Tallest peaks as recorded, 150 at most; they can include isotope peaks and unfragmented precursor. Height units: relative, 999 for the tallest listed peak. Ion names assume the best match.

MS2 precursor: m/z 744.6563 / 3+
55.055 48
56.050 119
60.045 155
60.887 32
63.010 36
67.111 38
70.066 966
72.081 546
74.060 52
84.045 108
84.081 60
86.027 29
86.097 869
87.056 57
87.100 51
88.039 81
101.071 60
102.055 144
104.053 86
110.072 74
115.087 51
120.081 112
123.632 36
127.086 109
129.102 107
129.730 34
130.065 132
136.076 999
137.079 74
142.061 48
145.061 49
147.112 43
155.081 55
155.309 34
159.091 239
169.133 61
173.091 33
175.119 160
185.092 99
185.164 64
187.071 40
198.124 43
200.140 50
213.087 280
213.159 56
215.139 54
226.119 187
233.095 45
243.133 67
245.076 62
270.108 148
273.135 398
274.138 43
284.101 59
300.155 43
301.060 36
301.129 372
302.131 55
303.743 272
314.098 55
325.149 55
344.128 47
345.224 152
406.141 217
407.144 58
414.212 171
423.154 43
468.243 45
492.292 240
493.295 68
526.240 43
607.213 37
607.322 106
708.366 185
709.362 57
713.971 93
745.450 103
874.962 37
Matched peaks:
immonium S: 60.045
immonium P: 70.066
immonium T: 74.060
immonium E-18: 84.045
immonium L/I: 86.097
a1: 87.056
immonium L/I 13C: 87.100
immonium D: 88.039
immonium E: 102.055
immonium M: 104.053
immonium F: 120.081
internal GP-28: 127.086
immonium Y: 136.076
immonium Y 13C: 137.079
internal SG: 145.061
internal GP: 155.081
immonium W: 159.091
y1: 175.119
internal PD-28: 185.092
internal PD: 213.087
internal IE-28: 215.139
internal MT: 233.095
internal IE: 243.133
internal DE: 245.076
internal GPD: 270.108
a2: 273.135
a2 13C: 274.138
b2-17: 284.101
b2: 301.129
b2 13C: 302.131
internal PDM: 344.128
y3: 345.224
b3: 414.212
y4: 492.292
y4 13C: 493.295
y5: 607.322
y6: 708.366
Best match: NWIESDEYSGPDMTDFGLR (prob. 0.90)
Modifications: none
Chemical formula: C97H138N24O35S
Monoisotopic mass: 2230.9477 Da
Share of listed intensity explained: 68%
Cleavages seen: 7 of 18
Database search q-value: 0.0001
Measured neutral mass: 2230.947 Da
Stretches of unproven order: N1-W2, E4-M13, G17-L18

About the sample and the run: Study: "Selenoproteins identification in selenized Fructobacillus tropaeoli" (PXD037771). This sample is of Fructobacillus tropaeoli origin. The sample: strain: CRL 2034; material: cell-free extract; medium: MRSf; time: 24 h growth; extract: size-exclusion chromatography selenium peak fraction, trypsin digest. The digestion used trypsin. The spectra come from Q Exactive HF, and fragmentation was by HCD.